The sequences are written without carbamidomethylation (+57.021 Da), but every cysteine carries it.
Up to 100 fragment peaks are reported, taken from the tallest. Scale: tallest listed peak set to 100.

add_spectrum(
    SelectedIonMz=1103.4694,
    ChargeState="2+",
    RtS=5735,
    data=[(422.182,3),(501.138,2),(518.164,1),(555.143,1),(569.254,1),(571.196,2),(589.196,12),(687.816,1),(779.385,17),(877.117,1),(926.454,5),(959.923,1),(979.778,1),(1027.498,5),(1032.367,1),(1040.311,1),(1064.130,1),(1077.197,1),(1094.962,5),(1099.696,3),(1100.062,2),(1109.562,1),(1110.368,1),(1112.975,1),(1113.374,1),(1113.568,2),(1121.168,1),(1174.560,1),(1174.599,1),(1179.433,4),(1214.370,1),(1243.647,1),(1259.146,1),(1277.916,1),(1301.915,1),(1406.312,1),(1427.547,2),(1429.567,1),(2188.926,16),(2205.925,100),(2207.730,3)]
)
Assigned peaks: 422.182 = y3, 501.138 = b4-17, 518.164 = b4, 571.196 = b5-18, 589.196 = b5, 779.385 = y6, 926.454 = y7, 1027.498 = y8, 1032.367 = b8, 1094.962 = precursor-17^2, 1174.560 = y9, 1179.433 = b9, 1427.547 = b11, 2205.925 = precursor
Candidate peptides:
1. CQNDAPCWFTFPFLCSR, 90%
Modifications: only the fixed ones
Formula: C98H136N26O27S3
Monoisotopic mass: 2204.9230 Da
Precursor error: +0.5 ppm
Share of listed intensity explained: 75%
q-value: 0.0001
Observed mass: 2204.924 Da
Order not shown by the fragments: C1-D4, P6-W8, P12-L14, C15-R17

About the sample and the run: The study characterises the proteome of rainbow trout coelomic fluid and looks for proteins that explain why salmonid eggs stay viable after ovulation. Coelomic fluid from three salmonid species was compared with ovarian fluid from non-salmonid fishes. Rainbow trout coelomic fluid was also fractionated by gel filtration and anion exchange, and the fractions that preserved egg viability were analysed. Proteins were cut into peptides with trypsin. Run on timsTOF Pro.